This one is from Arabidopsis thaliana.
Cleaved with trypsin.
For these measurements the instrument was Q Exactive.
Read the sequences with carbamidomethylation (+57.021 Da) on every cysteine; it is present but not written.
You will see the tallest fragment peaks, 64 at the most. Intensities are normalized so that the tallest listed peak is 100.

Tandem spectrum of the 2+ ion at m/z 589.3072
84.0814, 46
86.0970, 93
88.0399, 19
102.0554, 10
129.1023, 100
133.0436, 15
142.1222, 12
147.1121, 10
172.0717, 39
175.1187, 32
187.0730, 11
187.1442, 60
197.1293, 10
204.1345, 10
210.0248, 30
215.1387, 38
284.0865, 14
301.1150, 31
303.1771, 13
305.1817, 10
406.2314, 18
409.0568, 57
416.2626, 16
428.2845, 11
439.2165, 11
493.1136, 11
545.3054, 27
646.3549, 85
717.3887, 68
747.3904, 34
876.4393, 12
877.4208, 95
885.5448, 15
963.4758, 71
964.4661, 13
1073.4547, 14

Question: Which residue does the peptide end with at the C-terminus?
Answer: Lysine, symbol K.

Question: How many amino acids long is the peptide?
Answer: 11 amino acid residues.

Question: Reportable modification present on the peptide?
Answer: No modification to report.

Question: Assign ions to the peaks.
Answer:
84.08,imm. K-NH3
86.10,imm. L/I
102.06,imm. E
129.10,y1-H2O
147.11,y1
187.14,a2
197.13,b2-H2O
204.13,y2
215.14,b2
305.18,y3
406.23,y4
747.39,y7
876.44,y8
963.48,y9

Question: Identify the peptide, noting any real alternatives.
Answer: LTSENNITTGK (99%)
Probably co-isolated: NGECATELQR/2 at m/z 589.27, with b2 172.07, y1 175.12, b3 301.12, y2 303.18, y3 416.26, y4 545.31, y5 646.35, y6 717.39, y7 877.42